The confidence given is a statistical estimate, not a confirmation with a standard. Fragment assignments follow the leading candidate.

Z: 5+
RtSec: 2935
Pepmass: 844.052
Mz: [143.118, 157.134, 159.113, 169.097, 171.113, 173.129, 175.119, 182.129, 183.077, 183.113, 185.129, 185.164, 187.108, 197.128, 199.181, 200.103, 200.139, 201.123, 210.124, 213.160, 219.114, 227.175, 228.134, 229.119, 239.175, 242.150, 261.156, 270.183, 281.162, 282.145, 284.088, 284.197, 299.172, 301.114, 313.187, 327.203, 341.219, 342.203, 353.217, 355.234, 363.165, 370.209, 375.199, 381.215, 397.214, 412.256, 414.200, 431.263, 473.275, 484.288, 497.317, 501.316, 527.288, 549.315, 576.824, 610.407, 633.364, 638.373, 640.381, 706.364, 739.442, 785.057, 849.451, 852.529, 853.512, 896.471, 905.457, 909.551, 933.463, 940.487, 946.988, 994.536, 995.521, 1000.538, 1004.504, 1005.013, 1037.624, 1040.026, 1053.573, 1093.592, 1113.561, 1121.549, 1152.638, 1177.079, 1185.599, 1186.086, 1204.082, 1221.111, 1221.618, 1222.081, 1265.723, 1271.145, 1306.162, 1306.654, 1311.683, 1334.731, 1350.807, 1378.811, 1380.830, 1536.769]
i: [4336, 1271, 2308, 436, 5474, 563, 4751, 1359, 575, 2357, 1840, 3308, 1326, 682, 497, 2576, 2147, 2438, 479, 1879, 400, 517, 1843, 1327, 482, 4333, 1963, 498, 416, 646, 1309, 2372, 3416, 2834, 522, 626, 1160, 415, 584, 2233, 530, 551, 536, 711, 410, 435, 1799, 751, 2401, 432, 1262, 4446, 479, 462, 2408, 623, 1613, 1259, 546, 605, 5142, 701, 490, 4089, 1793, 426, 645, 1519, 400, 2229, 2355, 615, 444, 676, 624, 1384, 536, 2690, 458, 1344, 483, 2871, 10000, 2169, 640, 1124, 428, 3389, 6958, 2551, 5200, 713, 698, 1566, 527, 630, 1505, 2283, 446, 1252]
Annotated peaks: 175.119 is y1+ +R, 501.316 is y4+ +PTK, 638.373 is y5+ +H, 370.209 is y6++ +T, 1000.538 is y8+ +FN, 1536.769 is y12+, 896.471 is y14++ +VR, 946.988 is y15++ +T, 1004.504 is y16++ +D, 1040.026 is y17++ +A, 1121.549 is y18++ +Y, 1185.599 is y19++ +Q, 1221.111 is y20++ +A, 1306.162 is y22++ +AV, 213.160 is b2+ +VI, 341.219 is b3+ +Q, 497.317 is b4+ +R, 610.407 is b5+ +L, 739.442 is b6+ +E, 852.529 is b7+ +I, 909.551 is b8+ +G, 1037.624 is b9+ +Q, 1152.638 is b10+ +D, 576.824 is b10++, 1265.723 is b11+ +L, 633.364 is b11++, 1378.811 is b12+ +I, 484.288 is y4-NH3+, 1177.079 is y19-NH3++, 185.164 is a2+, 1350.807 is a12+, 143.118 is int. IG-CO, 171.113 is int. IG, 173.129 is int. TV-CO, 183.113 is int. TV-H2O, 199.181 is int. LI-CO, 200.103 is int. AQ, 200.139 is int. QV-CO, 201.123 is int. TV, 227.175 is int. LI, 228.134 is int. QV, 229.119 is int. DL, 242.150 is int. IQ, 270.183 is int. VAV, 299.172 is int. IGQ, 301.114 is int. GQD, 327.203 is int. PTK, 342.203 is int. DLI, 355.234 is int. LIQ, 363.165 is int. AQY, 412.256 is int. IQVA, 414.200 is int. IGQD, 1005.013 is y16++ isotope, 1221.618 is y20++ isotope, 1306.654 is y22++ isotope
Shortlist:
1. VIQRLEIGQDLIQVAVAQYADTVRPEFYFNTHPTKR, 99%
Molecular formula: C191H299N53O55
Explained intensity: 75%
Bonds covered: 25 of 35
Protein: Collagen alpha-3(VI) chain (COL6A3, P12111)
Organism: Homo sapiens
Neutral mass: 4215.224 Da

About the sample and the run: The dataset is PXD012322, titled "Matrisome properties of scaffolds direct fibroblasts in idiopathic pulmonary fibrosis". Sample organism: Homo sapiens. Conditions of this sample: clinical group: healthy. Digestion: trypsin. The spectra come from Q Exactive, and fragmentation was by HCD.